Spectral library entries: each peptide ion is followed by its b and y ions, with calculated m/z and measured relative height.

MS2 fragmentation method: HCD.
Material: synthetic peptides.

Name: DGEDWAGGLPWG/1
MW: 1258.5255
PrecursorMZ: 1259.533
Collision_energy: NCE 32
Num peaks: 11
173.056 3 b(2)
262.119 18 y(2)
302.098 16 b(3)
359.171 100 y(3)
417.125 24 b(4)
472.255 9 y(4)
603.205 10 b(5)
674.242 15 b(6)
731.263 4 b(7)
788.285 24 b(8)
901.369 11 b(9)

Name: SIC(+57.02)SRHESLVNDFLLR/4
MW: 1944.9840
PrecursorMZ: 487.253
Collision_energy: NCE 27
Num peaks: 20
175.119 10 y(1)
201.123 8 b(2)
201.147 4 y(3) 2+
274.681 3 y(4) 2+
288.203 41 y(2)
401.287 67 y(3)
428.544 2 b(11) 3+
435.698 2 b(7) 2+
466.886 2 b(12) 3+
479.214 10 b(8) 2+
535.756 35 b(9) 2+
548.355 16 y(4)
585.290 25 b(10) 2+
642.312 19 b(11) 2+
663.382 10 y(5)
699.825 100 b(12) 2+
773.359 7 b(13) 2+
777.425 4 y(6)
870.389 3 b(7)
1070.505 2 b(9)

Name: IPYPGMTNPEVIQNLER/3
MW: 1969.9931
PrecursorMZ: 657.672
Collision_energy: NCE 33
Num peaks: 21
175.119 46 y(1)
211.144 10 b(2)
304.162 12 y(2)
330.177 2 y(5) 2+
374.207 3 b(3)
386.719 3 y(6) 2+
417.246 10 y(3)
471.260 2 b(4)
528.282 4 b(5)
531.289 47 y(4)
549.301 11 y(9) 2+
659.347 75 y(5)
760.370 6 b(7)
772.431 100 y(6)
871.500 88 y(7)
874.413 87 b(8)
971.466 1 b(9)
1000.542 14 y(8)
1097.595 16 y(9)
1100.508 37 b(10)
1199.577 14 b(11)

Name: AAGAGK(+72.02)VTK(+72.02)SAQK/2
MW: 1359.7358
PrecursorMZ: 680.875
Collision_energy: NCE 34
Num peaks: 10
143.081 80 b(2)
147.113 100 y(1)
200.103 86 b(3)
275.171 54 y(2)
346.208 28 y(3)
433.241 72 y(4)
627.346 77 b(7)
633.357 23 y(5)
734.404 90 y(6)
833.473 75 y(7)

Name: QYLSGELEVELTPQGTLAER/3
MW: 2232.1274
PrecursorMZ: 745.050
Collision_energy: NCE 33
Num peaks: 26
175.119 8 y(1)
292.129 5 b(2)
304.162 2 y(2)
375.199 4 y(3)
387.709 1 y(7) 2+
405.213 4 b(3)
436.235 23 y(8) 2+
486.759 3 y(9) 2+
488.283 3 y(4)
492.245 2 b(4)
549.267 1 b(5)
589.330 2 y(5)
646.352 18 y(6)
678.309 5 b(6)
774.410 10 y(7)
791.393 5 b(7)
871.452 100 y(16) 2+
871.463 100 y(8)
920.436 16 b(8)
972.511 21 y(9)
1019.504 5 b(9)
1085.595 10 y(10)
1148.547 7 b(10)
1214.638 6 y(11)
1261.631 1 b(11)
1313.706 2 y(12)

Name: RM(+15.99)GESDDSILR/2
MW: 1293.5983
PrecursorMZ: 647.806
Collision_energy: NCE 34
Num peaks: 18
175.119 78 y(1)
288.203 7 y(2)
401.287 3 y(3)
447.667 2 b(8) 2+
488.319 100 y(4)
490.208 5 b(4)
560.751 2 b(10) 2+
603.346 49 y(5)
692.267 12 b(6)
718.373 5 y(6)
805.405 20 y(7)
807.294 23 b(7)
894.326 16 b(8)
934.448 4 y(8)
991.469 25 y(9)
1007.410 14 b(9)
1120.494 10 b(10)
1138.505 6 y(10)

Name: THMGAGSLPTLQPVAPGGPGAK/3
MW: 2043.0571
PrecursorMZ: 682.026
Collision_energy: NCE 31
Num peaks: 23
147.113 7 y(1)
239.114 9 b(2)
292.164 5 y(7) 2+
370.154 4 b(3)
372.224 6 y(4)
425.743 20 y(10) 2+
426.705 2 b(9) 2+
429.246 6 y(5)
477.229 3 b(10) 2+
486.267 6 y(6)
498.213 5 b(5)
555.234 4 b(6)
583.320 69 y(7)
642.266 11 b(7)
646.327 3 b(13) 2+
654.357 31 y(8)
753.425 10 y(9)
755.350 38 b(8)
850.478 100 y(10)
953.451 13 b(10)
978.537 6 y(11)
1066.535 12 b(11)
1194.594 8 b(12)

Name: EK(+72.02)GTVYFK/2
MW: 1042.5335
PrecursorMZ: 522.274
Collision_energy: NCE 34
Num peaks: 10
147.113 72 y(1)
294.181 76 y(2)
330.166 10 b(2)
457.245 52 y(3)
457.753 6 y(7) 2+
556.313 20 y(4)
657.361 16 y(5)
714.382 100 y(6)
750.367 3 b(6)
914.498 5 y(7)

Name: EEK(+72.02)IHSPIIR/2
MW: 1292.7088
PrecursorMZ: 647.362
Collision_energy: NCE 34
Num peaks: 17
175.119 35 y(1)
288.203 5 y(2)
361.719 14 y(6) 2+
418.261 4 y(7) 2+
459.209 41 b(3)
498.340 29 y(4)
518.319 18 y(8) 2+
572.293 3 b(4)
582.840 7 y(9) 2+
585.372 53 y(5)
709.352 5 b(5)
722.431 100 y(6)
796.384 4 b(6)
835.515 39 y(7)
1006.520 3 b(8)
1035.631 13 y(8)
1119.604 3 b(9)

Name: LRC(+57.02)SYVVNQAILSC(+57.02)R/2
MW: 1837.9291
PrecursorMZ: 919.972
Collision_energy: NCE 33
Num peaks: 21
175.119 100 y(1)
270.192 28 b(2)
422.182 34 y(3)
496.753 17 b(8) 2+
535.266 27 y(4)
560.782 22 b(9) 2+
596.301 43 b(10) 2+
719.387 30 y(6)
779.387 22 b(6)
847.445 26 y(7)
878.455 85 b(7)
961.488 52 y(8)
1060.557 65 y(9)
1159.625 45 y(10)
1191.594 43 b(10)
1304.678 37 b(11)
1322.688 23 y(11)
1409.721 31 y(12)
1504.794 20 b(13)
1569.751 76 y(13)
1664.825 21 b(14)

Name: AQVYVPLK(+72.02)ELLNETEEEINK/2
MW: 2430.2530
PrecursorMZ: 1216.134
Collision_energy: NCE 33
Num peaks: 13
147.113 25 y(1)
200.103 85 b(2)
261.156 29 y(2)
299.171 100 b(3)
374.240 11 y(3)
462.235 31 b(4)
503.282 8 y(4)
561.303 10 b(5)
632.325 7 y(5)
1105.501 12 y(9)
1218.585 8 y(10)
1460.712 7 y(12)
1870.964 12 y(15)

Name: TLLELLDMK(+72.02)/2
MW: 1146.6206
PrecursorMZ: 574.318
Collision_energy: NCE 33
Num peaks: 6
215.139 100 b(2)
328.223 68 b(3)
350.174 3 y(2)
457.266 80 b(4)
570.350 41 b(5)
683.434 15 b(6)

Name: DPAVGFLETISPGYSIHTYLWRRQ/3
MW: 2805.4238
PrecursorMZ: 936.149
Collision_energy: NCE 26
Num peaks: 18
147.076 13 y(1)
213.087 9 b(2)
284.124 51 b(3)
383.193 23 b(4)
440.214 15 b(5)
587.282 17 b(6)
700.366 11 b(7)
829.409 5 b(8)
838.936 21 y(13) 2+
882.452 39 y(14) 2+
938.995 19 y(15) 2+
989.518 32 y(16) 2+
1054.040 44 y(17) 2+
1110.582 43 y(18) 2+
1184.116 23 y(19) 2+
1212.627 100 y(20) 2+
1262.161 13 y(21) 2+
1297.679 4 y(22) 2+

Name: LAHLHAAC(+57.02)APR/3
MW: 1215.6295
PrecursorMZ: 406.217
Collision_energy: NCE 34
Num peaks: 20
175.119 32 y(1)
185.128 9 b(2)
252.123 4 y(4) 2+
272.172 36 y(2)
286.669 19 b(5) 2+
322.187 64 b(3)
343.209 30 y(3)
357.706 3 b(7) 2+
391.690 30 y(7) 2+
435.271 4 b(4)
448.232 8 y(8) 2+
503.239 67 y(4)
516.761 8 y(9) 2+
552.280 8 y(10) 2+
572.330 11 b(5)
574.277 76 y(5)
643.367 4 b(6)
645.314 82 y(6)
782.373 100 y(7)
895.457 37 y(8)